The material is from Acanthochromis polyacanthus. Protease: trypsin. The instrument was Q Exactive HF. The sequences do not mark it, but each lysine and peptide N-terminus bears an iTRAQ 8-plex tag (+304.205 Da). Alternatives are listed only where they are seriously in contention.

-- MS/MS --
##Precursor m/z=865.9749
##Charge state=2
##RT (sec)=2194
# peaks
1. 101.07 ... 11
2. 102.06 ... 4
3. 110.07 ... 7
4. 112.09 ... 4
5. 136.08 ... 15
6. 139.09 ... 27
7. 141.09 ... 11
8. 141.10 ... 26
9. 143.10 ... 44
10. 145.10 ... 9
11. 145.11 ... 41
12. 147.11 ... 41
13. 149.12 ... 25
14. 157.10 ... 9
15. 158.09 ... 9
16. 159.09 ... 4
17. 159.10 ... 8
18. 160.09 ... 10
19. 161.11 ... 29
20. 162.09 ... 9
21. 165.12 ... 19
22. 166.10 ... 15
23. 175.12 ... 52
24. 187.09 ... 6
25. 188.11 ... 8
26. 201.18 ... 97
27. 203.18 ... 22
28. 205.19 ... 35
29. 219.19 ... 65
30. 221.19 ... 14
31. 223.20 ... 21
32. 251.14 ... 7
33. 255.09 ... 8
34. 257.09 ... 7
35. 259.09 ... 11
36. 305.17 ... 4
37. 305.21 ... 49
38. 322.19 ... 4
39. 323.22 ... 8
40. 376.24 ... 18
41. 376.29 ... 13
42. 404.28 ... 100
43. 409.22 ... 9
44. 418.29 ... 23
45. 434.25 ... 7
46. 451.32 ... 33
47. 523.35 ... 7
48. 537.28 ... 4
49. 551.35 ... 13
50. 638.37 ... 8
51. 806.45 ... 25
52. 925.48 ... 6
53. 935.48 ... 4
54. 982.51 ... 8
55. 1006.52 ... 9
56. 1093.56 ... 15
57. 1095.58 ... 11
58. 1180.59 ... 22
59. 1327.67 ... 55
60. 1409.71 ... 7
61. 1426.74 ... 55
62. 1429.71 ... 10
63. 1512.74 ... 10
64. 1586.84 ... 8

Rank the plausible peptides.
VFSSAEGLVQSFR (prob. 0.99)

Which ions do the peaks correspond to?
immonium Q = 101.07, immonium E = 102.06, immonium R-NH3 = 112.09, y1-NH3 = 158.09, y1 = 175.12, y2-NH3 = 305.17, y2 = 322.19, a1 = 376.29, b1 = 404.28, y3 = 409.22, a2 = 523.35, y4 = 537.28, b2 = 551.35, y7 = 806.45, b6 = 925.48, y8 = 935.48, b7 = 982.51, y9 = 1006.52, y10 = 1093.56, b8 = 1095.58, y11 = 1180.59, y12 = 1327.67

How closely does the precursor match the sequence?
Theoretical m/z 865.9726; mass error +2.7 ppm.

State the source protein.
Ubiquitin-protein ligase E3A (A0A3Q1HZE2), residues 172 to 184.